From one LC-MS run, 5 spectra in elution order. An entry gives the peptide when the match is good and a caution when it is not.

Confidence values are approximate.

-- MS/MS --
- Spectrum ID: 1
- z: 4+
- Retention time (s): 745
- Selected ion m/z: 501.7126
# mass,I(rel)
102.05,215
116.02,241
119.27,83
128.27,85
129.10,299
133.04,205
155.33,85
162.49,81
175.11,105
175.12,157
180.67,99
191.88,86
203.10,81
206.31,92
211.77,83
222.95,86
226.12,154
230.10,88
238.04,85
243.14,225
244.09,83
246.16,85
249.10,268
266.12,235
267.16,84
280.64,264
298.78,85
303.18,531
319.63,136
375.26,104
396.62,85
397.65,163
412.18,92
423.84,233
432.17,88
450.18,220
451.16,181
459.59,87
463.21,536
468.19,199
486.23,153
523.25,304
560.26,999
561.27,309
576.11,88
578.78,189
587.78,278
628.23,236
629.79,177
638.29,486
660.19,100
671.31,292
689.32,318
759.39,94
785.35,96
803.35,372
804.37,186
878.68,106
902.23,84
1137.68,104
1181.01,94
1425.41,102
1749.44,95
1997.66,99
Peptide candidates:
1. QHN(deam)SC(cam)TTENKNEPC(cam)GAR (0.95)
Mods: deamidation on N3, carbamidomethylation on C5 and carbamidomethylation on C14
Chemical formula: C76H122N28O32S2
Theoretical neutral mass: 2002.8221 Da
Precursor error: -0.4 ppm
Assignments:
  175.12 y1+
  246.16 y2+
  303.18 y3+
  463.21 y4+
  560.26 y5+
  280.64 y5++
  803.35 y7+
  523.25 y9++
  587.78 y10++
  638.29 y11++
  266.12 b2+
  468.19 b4+
  629.79 y11-NH3++
  249.10 b2-NH3+
  450.18 b4-H2O+
  451.16 b4-NH3+
  175.11 TT-CO internal
  203.10 TT internal
  243.14 NK internal
  244.09 EN internal
  486.23 ENKN internal
  102.05 imm(E)
  133.04 imm(C(cam))

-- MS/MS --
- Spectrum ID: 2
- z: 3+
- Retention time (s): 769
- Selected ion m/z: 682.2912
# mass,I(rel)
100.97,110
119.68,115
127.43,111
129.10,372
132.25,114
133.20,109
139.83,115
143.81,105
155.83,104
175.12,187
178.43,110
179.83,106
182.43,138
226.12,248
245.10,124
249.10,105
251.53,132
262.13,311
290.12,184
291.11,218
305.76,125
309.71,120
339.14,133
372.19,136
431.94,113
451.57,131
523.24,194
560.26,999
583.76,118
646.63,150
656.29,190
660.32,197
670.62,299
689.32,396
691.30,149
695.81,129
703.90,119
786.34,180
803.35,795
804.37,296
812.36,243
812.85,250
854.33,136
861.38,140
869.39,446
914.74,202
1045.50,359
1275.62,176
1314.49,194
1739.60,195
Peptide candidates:
1. (ac)-QHNSC(cam)TTENKNEPC(cam)GAR (0.90)
Mods: acetylation on the N-terminus, carbamidomethylation on C5 and carbamidomethylation on C14
Chemical formula: C78H125N29O32S2
Theoretical neutral mass: 2043.8487 Da
Precursor error: +1.5 ppm
Assignments:
  175.12 y1+
  560.26 y5+
  689.32 y6+
  803.35 y7+
  1045.50 y9+
  523.24 y9++
  812.36 y14++
  869.39 y15++
  786.34 y7-NH3+
  290.12 b2-H2O+
  291.11 b2-NH3+
  854.33 b7-NH3+
  339.14 HNS internal

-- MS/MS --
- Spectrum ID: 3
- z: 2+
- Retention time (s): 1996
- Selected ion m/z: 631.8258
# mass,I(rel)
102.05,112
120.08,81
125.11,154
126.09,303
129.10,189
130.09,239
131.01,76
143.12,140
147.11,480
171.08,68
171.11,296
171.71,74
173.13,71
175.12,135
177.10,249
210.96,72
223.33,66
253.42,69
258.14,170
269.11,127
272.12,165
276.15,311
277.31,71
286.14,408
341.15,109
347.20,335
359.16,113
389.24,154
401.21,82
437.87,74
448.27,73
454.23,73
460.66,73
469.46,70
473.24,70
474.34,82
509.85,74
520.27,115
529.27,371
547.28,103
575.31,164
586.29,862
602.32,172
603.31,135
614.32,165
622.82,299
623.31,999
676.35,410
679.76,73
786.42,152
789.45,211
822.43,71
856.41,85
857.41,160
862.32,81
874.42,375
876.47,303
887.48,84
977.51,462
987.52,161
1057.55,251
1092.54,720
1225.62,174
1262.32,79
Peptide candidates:
1. (ac)-KDTSITGELEK (0.99)
Mods: acetylation on the N-terminus
Chemical formula: C53H91N13O22
Theoretical neutral mass: 1261.6402 Da
Precursor error: -2.5 ppm
Assignments:
  147.11 y1+
  276.15 y2+
  389.24 y3+
  575.31 y5+
  676.35 y6+
  789.45 y7+
  876.47 y8+
  977.51 y9+
  1092.54 y10+
  171.11 b1+
  286.14 b2+
  874.42 b8+
  129.10 y1-H2O+
  130.09 y1-NH3+
  269.11 b2-NH3+
  856.41 b8-H2O+
  857.41 b8-NH3+
  143.12 a1+
  258.14 a2+
  622.82 p-H2O++
  623.31 p-NH3++
  401.21 ITGE internal
  102.05 imm(E)

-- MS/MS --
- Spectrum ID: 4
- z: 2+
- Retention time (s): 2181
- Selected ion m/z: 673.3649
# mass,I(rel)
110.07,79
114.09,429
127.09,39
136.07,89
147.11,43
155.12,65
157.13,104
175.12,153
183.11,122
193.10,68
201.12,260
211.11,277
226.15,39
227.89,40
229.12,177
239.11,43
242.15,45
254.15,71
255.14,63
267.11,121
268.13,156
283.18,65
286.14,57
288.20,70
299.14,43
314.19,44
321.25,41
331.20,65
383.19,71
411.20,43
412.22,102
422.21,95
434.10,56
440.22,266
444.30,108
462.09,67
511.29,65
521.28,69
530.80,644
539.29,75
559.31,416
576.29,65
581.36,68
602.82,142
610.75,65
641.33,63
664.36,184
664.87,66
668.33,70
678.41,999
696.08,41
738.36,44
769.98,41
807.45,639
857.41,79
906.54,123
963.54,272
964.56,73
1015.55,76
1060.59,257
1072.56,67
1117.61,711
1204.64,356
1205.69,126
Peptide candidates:
1. (ac)-VSGPGVEPHGVLR (0.99)
Mods: acetylation on the N-terminus
Chemical formula: C59H96N18O18
Theoretical neutral mass: 1344.7150 Da
Precursor error: +0.2 ppm
Assignments:
  175.12 y1+
  288.20 y2+
  444.30 y4+
  581.36 y5+
  678.41 y6+
  807.45 y7+
  963.54 y9+
  1060.59 y10+
  530.80 y10++
  1117.61 y11+
  559.31 y11++
  1204.64 y12+
  602.82 y12++
  229.12 b2+
  286.14 b3+
  383.19 b4+
  440.22 b5+
  539.29 b6+
  668.33 b7+
  331.20 y6-NH3++
  211.11 b2-H2O+
  268.13 b3-H2O+
  422.21 b5-H2O+
  521.28 b6-H2O+
  114.09 a1+
  201.12 a2+
  412.22 a5+
  664.36 p-H2O++
  254.15 PGV internal
  299.14 SGPG internal
  110.07 imm(H)

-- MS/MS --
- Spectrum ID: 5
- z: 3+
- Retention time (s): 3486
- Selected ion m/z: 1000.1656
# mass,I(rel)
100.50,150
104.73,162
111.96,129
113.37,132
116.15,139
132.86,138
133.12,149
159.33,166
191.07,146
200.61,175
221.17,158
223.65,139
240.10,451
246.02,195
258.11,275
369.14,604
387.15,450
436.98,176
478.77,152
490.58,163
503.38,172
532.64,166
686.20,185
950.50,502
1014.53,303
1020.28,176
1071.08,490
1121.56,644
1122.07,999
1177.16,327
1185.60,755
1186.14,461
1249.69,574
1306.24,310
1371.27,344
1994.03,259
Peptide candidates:
1. EQELQQTLQQEQSVLDQLRGEAEAAR via the M+1 peak (0.60)
2. none of these (0.40)
Assignments:
  1014.53 y18++
  1121.56 y20++
  1185.60 y21++
  258.11 b2+
  387.15 b3+
  240.10 b2-H2O+
  369.14 b3-H2O+
  1122.07 y20++ 13C

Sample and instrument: Sampled organism(s): Homo sapiens. Proteolysis: trypsin. For these spectra the fragmentation method was HCD.